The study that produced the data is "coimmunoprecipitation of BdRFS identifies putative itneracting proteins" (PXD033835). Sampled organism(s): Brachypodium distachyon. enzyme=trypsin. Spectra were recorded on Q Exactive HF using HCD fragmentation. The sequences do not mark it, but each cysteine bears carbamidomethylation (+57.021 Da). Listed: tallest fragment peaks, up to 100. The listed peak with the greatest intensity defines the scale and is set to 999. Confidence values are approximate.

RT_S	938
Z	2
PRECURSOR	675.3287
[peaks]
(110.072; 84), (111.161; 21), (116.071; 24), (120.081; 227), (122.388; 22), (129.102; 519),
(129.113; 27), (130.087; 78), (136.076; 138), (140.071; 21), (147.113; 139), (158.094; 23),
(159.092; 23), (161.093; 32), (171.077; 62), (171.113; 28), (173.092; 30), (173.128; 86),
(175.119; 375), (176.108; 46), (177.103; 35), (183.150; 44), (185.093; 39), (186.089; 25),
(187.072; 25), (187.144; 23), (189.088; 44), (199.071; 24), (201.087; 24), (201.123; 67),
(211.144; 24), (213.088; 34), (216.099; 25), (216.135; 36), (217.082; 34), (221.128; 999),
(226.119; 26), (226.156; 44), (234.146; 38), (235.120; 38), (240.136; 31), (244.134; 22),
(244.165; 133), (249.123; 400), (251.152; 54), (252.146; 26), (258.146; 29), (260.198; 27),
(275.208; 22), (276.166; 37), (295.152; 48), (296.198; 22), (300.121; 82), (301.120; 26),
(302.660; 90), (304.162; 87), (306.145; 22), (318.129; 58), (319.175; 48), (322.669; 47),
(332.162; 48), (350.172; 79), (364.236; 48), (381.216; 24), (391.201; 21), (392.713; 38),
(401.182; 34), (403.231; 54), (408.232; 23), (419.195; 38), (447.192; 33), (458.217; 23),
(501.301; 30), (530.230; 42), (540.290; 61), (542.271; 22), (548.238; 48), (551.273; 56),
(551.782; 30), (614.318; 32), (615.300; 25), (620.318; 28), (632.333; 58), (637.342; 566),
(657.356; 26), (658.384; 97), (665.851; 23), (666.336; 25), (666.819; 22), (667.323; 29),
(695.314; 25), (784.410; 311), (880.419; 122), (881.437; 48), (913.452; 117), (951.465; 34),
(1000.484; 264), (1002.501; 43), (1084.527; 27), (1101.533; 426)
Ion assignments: y1 +R = 175.12; y2 +E = 304.16; y3 +V = 403.23; y4 +H = 540.29; y5 +P = 637.34; y5++ = 319.18; y6 +F = 784.41; y6++ = 392.71; y7 +E = 913.45; y8 +S = 1000.48; y9 +T = 1101.53; y9++ = 551.27; b2 +TF = 249.12; b3 +T = 350.17; y1-NH3 = 158.09; y5-NH3 = 620.32; y9-H2O++ = 542.27; b3-H2O = 332.16; b4-H2O = 419.20; b5-H2O = 548.24; a2 = 221.13; p-NH3++ = 666.82; internal-TS-CO = 161.09; internal-TS-H2O = 171.08; internal-TS = 189.09; internal-SE-H2O = 199.07; internal-SE = 217.08; internal-PH = 235.12; internal-TSE-H2O = 300.12; internal-TSE = 318.13; imm(H) = 110.07; imm(F) = 120.08; imm(R) = 129.11; p-NH3++ isotope = 667.32
Match: TFTSEFPHVER
ID confidence: high
Theoretical neutral mass: 1348.6412 Da
Bond coverage: 9 of 10
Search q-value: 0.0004
From protein: Elongation factor 1-gamma 2 (LOC100832936, I1GXU5)
Protein positions: 178-188
Protein's organism: Brachypodium distachyon
Neutral mass: 1348.643 Da